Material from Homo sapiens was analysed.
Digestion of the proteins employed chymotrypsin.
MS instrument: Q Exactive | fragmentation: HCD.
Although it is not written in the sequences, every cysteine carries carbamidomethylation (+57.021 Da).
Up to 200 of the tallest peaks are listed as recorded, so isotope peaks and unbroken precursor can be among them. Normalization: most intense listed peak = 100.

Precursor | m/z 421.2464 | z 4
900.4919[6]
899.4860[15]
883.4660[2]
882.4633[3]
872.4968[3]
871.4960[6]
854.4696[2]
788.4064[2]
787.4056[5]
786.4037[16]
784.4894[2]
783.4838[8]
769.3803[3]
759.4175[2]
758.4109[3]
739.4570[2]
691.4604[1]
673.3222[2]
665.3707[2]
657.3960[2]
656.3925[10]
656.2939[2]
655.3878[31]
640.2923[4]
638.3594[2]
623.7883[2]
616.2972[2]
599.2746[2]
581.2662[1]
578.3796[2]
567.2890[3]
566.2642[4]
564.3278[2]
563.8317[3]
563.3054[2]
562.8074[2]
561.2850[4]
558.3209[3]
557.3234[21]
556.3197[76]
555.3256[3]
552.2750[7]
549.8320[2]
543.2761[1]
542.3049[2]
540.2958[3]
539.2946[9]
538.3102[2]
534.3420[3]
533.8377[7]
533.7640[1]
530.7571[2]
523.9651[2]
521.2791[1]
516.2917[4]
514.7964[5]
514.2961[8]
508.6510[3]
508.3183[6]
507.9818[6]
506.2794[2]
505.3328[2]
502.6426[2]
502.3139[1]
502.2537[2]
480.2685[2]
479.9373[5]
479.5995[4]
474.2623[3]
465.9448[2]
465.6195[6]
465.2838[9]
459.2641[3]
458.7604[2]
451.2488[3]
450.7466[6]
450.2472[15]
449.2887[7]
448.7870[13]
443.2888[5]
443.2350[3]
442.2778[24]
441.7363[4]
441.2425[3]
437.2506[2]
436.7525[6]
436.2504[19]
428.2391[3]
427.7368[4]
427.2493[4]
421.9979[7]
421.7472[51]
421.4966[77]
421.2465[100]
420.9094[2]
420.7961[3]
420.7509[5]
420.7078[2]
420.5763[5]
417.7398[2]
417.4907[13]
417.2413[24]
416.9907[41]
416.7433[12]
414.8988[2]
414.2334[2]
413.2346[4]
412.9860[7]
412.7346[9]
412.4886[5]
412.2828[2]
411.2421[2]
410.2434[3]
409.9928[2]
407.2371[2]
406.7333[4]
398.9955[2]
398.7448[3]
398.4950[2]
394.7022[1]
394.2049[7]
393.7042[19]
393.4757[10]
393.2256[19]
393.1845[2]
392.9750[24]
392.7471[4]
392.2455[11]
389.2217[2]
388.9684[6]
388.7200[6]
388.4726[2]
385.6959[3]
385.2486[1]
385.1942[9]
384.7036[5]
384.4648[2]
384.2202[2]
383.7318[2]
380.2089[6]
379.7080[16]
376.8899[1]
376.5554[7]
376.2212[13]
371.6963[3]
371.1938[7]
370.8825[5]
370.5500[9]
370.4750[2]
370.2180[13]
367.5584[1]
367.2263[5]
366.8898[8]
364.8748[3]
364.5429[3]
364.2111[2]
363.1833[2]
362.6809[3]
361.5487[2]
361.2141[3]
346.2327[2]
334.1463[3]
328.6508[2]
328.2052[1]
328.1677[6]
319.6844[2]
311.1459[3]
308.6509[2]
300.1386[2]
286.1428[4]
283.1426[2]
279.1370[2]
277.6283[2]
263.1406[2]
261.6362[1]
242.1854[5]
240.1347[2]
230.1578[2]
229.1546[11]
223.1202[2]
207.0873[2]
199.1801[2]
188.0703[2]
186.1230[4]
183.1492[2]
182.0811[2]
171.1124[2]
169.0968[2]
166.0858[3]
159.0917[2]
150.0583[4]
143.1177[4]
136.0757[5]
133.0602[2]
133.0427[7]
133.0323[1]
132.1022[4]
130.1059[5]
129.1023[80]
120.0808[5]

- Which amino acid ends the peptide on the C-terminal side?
  It is leucine or isoleucine (L/I).

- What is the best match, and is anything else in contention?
  #1 CKRGNGLIKVNGRPL | confident, 99%

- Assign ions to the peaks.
  y1 132.1022, a1 133.0427, int. GL-CO 143.1177, int. GL 171.1124, b3^2 223.1202, y2 229.1546, y2 isotope 230.1578, int. IK 242.1854, b5-NH3^2 300.1386, b5^2 308.6509, y6-NH3^2 319.6844, b6-NH3^2 328.6508, b10^3 376.2212, b10^3 isotope 376.5554, b10^3 2nd isotope 376.8899, y7-NH3^2 383.7318, b7-H2O^2 384.7036, b7-NH3^2 385.1942, b7-NH3^2 isotope 385.6959, y7^2 392.2455, y7^2 isotope 392.7471, b7^2 393.7042, b7^2 isotope 394.2049, precursor-H2O^4 416.7433, precursor-NH3^4 416.9907, a3 417.2413, precursor^4 421.2465, precursor^4 isotope 421.4966, precursor^4 2nd isotope 421.7472, precursor^4 3rd isotope 421.9979, b8-H2O^2 441.2425, b8-NH3^2 441.7363, y4 442.2778, y8^2 448.7870, y8^2 isotope 449.2887, b8^2 450.2472, b8^2 isotope 450.7466, b8^2 2nd isotope 451.2488, y13^3 465.2838, y13^3 isotope 465.6195, a4 474.2623, b4 502.2537, y9^2 505.3328, y14^3 507.9818, y14^3 isotope 508.3183, y14^3 2nd isotope 508.6510, b9^2 514.2961, b9^2 isotope 514.7964, y10^2 533.8377, y10^2 isotope 534.3420, y5-NH3 539.2946, y5-NH3 isotope 540.2958, y5 556.3197, y5 isotope 557.3234, b10^2 563.8317, b5-NH3 599.2746, b5 616.2972, y6-NH3 638.3594, y6 655.3878, b6-NH3 656.2939, y6 isotope 656.3925, y6 2nd isotope 657.3960, b6 673.3222, a7 758.4109, a7 isotope 759.4175, b7-NH3 769.3803, y7 783.4838, y7 isotope 784.4894, b7 786.4037, b7 isotope 787.4056, b7 2nd isotope 788.4064, a8 871.4960, a8 isotope 872.4968, b8-NH3 882.4633, b8-NH3 isotope 883.4660, b8 899.4860, b8 isotope 900.4919

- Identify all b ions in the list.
  b3, b4, b5, b6, b7, b8, b9 and b10.

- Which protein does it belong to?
  Small ribosomal subunit protein uS9 (RPS16, P62249), residues 25 to 39.

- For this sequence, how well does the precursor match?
  Since the calculated m/z is 421.2465, the error works out to -0.3 ppm.